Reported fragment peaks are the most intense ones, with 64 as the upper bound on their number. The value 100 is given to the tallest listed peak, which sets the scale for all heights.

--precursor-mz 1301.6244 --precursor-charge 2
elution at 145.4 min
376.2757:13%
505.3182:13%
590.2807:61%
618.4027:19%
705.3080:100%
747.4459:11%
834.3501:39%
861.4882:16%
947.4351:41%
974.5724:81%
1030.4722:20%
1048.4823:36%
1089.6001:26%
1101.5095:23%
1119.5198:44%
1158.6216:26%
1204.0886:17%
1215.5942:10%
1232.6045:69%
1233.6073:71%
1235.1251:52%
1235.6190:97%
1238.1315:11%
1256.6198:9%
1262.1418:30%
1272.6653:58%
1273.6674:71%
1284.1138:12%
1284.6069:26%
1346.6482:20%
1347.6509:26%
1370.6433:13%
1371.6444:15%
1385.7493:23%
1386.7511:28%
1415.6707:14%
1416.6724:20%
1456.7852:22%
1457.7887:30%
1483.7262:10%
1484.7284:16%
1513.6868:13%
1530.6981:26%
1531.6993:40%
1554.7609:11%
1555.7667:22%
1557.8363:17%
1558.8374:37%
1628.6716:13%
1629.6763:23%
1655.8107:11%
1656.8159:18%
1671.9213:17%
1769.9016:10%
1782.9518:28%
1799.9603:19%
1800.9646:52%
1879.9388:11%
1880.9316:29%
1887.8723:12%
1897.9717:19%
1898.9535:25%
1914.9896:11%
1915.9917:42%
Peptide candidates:
1. (tmt)-NMDDELTAINS(ph)DLNELEK(tmt): very strong
PTMs: a TMT 6/10/11-plex tag on the N-terminus, phosphorylation on S11 and a TMT 6/10/11-plex tag on K18; Molecular formula: C100[13C]8H179N24[15N]2O43PS; Calculated monoisotopic mass: 2601.2287 Da; Precursor mass error: +2.1 ppm; Matched intensity: 69%; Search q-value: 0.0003; Protein match: Uncharacterized protein (PF3D7_1023000, Q8IJH5); Residues: 173-190
Peak annotations: 376.2757: y1, 505.3182: y2, 590.2807: b3, 618.4027: y3, 705.3080: b4, 747.4459: y4, 834.3501: b5, 861.4882: y5, 947.4351: b6, 974.5724: y6, 1030.4722: b7-H2O, 1048.4823: b7, 1089.6001: y7, 1101.5095: b8-H2O, 1119.5198: b8, 1158.6216: y8-H3PO4, 1232.6045: b9, 1233.6073: b9 iso1, 1272.6653: y9-H3PO4, 1273.6674: y9-H3PO4 iso1, 1346.6482: b10, 1347.6509: b10 iso1, 1370.6433: y9, 1371.6444: y9 iso1, 1385.7493: y10-H3PO4, 1386.7511: y10-H3PO4 iso1, 1415.6707: b11-H3PO4, 1416.6724: b11-H3PO4 iso1, 1456.7852: y11-H3PO4, 1457.7887: y11-H3PO4 iso1, 1483.7262: y10, 1484.7284: y10 iso1, 1530.6981: b12-H3PO4, 1531.6993: b12-H3PO4 iso1, 1554.7609: y11, 1557.8363: y12-H3PO4, 1628.6716: b12, 1629.6763: b12 iso1, 1655.8107: y12, 1656.8159: y12 iso1, 1799.9603: y14-H3PO4, 1879.9388: y14-H2O, 1914.9896: y15-H3PO4

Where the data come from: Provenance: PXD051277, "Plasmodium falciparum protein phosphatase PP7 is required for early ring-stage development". The sample analysed here came from Plasmodium falciparum 3D7. The sample: strain: 3D7 DiCre PP7-HA:loxP; material: schizonts (saponin-lysed parasite pellet); medium: RPMI 1640 with Albumax II in human erythrocytes; extract: SMOAC phosphopeptide enrichment, basic reversed-phase fractionation; tmt channels: vehicle (DMSO) vs rapamycin-induced PP7 disruption, 5 each; fraction: fraction 4. The digestion used trypsin. Fragmentation by CID; spectra measured on Orbitrap Eclipse.